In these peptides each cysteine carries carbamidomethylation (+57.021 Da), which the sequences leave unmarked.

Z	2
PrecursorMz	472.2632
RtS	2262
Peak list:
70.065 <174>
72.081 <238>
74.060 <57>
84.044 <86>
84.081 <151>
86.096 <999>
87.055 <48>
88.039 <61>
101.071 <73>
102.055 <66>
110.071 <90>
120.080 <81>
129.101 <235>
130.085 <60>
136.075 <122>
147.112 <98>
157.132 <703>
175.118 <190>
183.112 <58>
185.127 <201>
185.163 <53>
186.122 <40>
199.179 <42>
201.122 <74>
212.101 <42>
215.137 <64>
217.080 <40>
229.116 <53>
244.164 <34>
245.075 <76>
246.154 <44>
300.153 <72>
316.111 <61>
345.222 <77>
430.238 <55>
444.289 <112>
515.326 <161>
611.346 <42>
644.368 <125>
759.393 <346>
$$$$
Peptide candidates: {"ALDEAVVAR": "99%"}
PTMs: none
Explained intensity: 70%
Backbone bonds with an ion: 7 of 8
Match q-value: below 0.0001
Organism: Sparus aurata
Matched peaks: 72.08: immonium V, 84.04: immonium E-H2O, 86.10: immonium L/I, 88.04: immonium D, 102.06: immonium E, 157.13: a2, 175.12: y1, 185.13: b2, 201.12: int. LD-CO, 217.08: int. DE-CO, 229.12: int. LD, 245.08: int. DE, 246.15: y2, 300.15: b3, 316.11: int. DEA, 345.22: y3, 444.29: y4, 515.33: y5, 644.37: y6, 759.39: y7

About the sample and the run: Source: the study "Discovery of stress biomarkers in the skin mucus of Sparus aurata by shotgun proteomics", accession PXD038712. The sample originates from Sparus aurata. Experimental condition: material: skin mucus; treatment: repeated net-handling. Proteins were cut into peptides with trypsin. Recorded on Q Exactive.